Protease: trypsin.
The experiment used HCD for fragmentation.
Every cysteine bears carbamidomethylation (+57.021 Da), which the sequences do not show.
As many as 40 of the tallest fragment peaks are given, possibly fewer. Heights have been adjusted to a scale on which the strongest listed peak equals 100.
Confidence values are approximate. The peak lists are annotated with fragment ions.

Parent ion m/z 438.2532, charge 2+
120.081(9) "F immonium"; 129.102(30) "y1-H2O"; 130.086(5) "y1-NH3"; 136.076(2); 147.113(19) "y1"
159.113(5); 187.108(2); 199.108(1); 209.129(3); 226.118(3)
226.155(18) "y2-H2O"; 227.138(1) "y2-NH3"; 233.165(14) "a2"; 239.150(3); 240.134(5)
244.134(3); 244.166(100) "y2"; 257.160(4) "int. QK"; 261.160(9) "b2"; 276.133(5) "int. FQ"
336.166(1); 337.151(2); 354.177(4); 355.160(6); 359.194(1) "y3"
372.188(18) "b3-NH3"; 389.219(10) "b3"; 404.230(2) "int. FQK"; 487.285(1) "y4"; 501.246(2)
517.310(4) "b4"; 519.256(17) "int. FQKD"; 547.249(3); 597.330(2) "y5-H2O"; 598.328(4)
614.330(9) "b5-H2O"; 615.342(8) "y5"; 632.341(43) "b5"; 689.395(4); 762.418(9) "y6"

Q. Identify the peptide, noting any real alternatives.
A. IFQKDPK
Confidence: 99%